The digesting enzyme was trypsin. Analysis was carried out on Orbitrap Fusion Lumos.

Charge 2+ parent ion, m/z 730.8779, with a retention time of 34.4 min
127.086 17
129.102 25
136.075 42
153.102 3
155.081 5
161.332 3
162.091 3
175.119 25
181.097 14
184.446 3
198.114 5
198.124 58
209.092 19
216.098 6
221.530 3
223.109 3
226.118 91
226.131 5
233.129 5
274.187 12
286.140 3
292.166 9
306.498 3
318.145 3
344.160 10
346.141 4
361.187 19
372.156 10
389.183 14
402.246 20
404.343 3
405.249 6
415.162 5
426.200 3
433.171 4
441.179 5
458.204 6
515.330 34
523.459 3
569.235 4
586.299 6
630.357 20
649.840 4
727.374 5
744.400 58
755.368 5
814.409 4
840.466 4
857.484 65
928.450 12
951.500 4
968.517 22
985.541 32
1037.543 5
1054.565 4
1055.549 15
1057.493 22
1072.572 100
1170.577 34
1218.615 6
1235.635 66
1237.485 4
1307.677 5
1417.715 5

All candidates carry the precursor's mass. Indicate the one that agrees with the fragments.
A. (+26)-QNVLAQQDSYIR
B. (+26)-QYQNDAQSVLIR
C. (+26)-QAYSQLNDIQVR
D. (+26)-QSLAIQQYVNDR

C, namely (+26)-QAYSQLNDIQVR.

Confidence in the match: 90%
Assignments: 127.086: a1, 136.075: imm. Y, 155.081: b1, 175.119: y1, 198.124: a2, 209.092: b2-NH3, 216.098: SQ internal, 226.118: b2, 274.187: y2, 361.187: a3, 372.156: b3-NH3, 389.183: b3, 402.246: y3, 458.204: b4-H2O, 515.330: y4, 630.357: y5, 727.374: y6-NH3, 744.400: y6, 857.484: y7, 968.517: y8-NH3, 985.541: y8, 1054.565: y9-H2O, 1055.549: y9-NH3, 1072.572: y9, 1218.615: y10-NH3, 1235.635: y10